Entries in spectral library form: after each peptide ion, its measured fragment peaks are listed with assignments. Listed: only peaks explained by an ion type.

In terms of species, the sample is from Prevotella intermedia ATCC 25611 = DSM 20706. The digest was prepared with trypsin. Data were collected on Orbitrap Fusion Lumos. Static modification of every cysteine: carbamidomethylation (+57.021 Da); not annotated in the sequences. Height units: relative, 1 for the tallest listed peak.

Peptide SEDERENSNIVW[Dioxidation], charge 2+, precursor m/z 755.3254
189.087|0.03 a2, 202.083|0.02 internal NS,
217.082|0.04 b2, 237.087|1.00 y1,
245.077|0.01 internal ED, 336.156|0.28 y2,
522.206|0.02 b9-18^2, 522.701|0.04 b9-17^2,
531.213|0.03 b9^2, 587.753|0.05 b10^2,
617.253|0.02 b5, 860.344|0.02 b7,
947.372|0.04 b8, 1033.420|0.04 a9,
1044.396|0.02 b9-17, 1061.414|0.39 b9,
1146.503|0.35 a10, 1174.500|0.26 b10,
1178.547|0.02 y9, 1245.572|0.21 a11,
1273.566|0.24 b11
Chance of being right: 90%